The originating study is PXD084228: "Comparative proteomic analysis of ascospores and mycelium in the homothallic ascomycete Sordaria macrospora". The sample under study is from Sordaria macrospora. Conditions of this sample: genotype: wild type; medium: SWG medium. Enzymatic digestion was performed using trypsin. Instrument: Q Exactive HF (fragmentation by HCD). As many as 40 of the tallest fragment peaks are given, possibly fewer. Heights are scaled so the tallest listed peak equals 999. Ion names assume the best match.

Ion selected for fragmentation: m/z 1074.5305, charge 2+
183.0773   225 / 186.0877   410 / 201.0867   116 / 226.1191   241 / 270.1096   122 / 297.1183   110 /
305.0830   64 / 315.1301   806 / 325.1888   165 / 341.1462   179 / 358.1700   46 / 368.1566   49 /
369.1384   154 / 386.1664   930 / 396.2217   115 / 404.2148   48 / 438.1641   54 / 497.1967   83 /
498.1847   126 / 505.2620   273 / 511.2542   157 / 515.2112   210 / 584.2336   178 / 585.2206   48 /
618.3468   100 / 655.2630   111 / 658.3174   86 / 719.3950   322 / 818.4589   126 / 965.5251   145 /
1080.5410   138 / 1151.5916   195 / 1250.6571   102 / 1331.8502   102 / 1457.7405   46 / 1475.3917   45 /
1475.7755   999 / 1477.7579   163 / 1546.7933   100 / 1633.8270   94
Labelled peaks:
y3: 404.2148
y4: 505.2620
y5: 618.3468
y6: 719.3950
y7: 818.4589
y8: 965.5251
y9: 1080.5410
y10: 1151.5916
y11: 1250.6571
y13: 1475.7755
y14: 1546.7933
y15: 1633.8270
b2: 201.0867
b3: 315.1301
b4: 386.1664
b5: 515.2112
y13-H2O: 1457.7405
b2-H2O: 183.0773
b3-H2O: 297.1183
b4-H2O: 368.1566
b4-NH3: 369.1384
b5-H2O: 497.1967
b5-NH3: 498.1847
b6-H2O: 584.2336
b6-NH3: 585.2206
b7-H2O: 655.2630
a4: 358.1700
internal-AN: 186.0877
internal-PQ: 226.1191
internal-PQV: 325.1888
internal-APQV: 396.2217
internal-PQVAD: 511.2542
internal-PQVADF: 658.3174
Best candidate: (+42.01)-SANAESAPQVADFVTLTQEK 99%
Modifications: acetylation on the N-terminus | Monoisotopic mass: 2147.0382 Da | Precursor error: +3.8 ppm | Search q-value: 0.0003 | Residues the ladder does not order: S1-A2, P8-Q9, Q18-K20